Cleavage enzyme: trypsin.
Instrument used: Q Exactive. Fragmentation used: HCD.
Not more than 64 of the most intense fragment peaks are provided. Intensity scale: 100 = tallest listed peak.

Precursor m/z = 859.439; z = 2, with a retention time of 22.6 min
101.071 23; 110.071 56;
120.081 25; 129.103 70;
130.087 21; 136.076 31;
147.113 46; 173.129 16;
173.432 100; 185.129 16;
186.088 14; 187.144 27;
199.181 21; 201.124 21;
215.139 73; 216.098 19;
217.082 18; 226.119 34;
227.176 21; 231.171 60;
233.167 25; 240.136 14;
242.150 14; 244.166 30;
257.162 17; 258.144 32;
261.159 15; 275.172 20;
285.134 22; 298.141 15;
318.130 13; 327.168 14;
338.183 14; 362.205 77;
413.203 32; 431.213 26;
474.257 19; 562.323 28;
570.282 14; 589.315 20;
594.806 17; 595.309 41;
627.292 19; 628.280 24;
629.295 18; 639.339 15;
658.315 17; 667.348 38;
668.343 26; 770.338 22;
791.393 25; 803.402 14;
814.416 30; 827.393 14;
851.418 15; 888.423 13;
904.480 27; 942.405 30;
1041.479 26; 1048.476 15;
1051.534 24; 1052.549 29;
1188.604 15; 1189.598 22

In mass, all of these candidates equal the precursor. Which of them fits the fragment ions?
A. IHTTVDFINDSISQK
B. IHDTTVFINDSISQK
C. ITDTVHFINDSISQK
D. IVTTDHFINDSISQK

ITDTVHFINDSISQK, labeled C. Per candidate, the matched b and y ions number 9 for A, 9 for B, 13 for C and 11 for D.

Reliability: 90%
Explained peaks: {"147.113": "y1", "275.172": "y2", "362.205": "y3", "562.323": "y5", "791.393": "y7", "904.480": "y8", "1051.534": "y9", "1188.604": "y10", "594.806": "y10++", "215.139": "b2", "431.213": "b4", "667.348": "b6", "814.416": "b7", "129.103": "y1-H2O", "130.087": "y1-NH3", "257.162": "y2-H2O", "258.144": "y2-NH3", "413.203": "b4-H2O", "570.282": "b10-NH3++", "187.144": "a2", "318.130": "internal-TDT", "338.183": "internal-TVH", "101.071": "immonium Q", "110.071": "immonium H", "120.081": "immonium F"}